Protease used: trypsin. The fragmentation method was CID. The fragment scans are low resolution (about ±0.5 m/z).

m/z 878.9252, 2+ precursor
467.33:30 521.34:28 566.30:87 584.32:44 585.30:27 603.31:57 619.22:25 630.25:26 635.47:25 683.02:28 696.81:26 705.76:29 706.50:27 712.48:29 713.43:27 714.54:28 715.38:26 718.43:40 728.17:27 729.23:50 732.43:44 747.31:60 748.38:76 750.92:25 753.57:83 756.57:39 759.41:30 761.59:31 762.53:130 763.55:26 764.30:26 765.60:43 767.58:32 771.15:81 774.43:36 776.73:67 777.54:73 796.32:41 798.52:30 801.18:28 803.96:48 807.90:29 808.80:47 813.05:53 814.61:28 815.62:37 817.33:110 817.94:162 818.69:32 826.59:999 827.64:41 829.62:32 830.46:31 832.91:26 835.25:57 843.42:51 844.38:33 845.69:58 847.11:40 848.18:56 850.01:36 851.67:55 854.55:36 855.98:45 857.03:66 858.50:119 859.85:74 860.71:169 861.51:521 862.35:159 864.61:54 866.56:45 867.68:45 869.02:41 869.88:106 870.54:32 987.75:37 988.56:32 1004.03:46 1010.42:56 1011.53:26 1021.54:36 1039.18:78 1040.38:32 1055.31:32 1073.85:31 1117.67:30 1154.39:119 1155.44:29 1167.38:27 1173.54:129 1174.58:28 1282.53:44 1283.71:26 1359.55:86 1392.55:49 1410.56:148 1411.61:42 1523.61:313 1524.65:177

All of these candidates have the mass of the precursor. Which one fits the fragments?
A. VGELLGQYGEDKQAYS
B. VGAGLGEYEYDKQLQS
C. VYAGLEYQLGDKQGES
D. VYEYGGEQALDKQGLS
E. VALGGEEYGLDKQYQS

Which one? B, VGAGLGEYEYDKQLQS. Count of matched b and y ions: 4 for A, 18 for B, 6 for C, 4 for D and 5 for E.

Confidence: near certain, 99%
Peak assignments: 826.59 b15^2+, 1523.61 b14, 1524.65 b14 M+1, 1410.56 b13, 762.53 b14^2+, 1173.54 y9, 1154.39 b11, 817.33 b15-18^2+, 869.88 parent-18^2+, 566.30 b7-18, 1359.55 y11, 747.31 b8, 603.31 y5, 1010.42 y8, 729.23 b8-18, 1392.55 b13-18, 584.32 b7, 1282.53 b12, 1411.61 b13 M+1, 718.43 y6, 1174.58 y9 M+1, 1011.53 y8 M+1, 1283.71 b12 M+1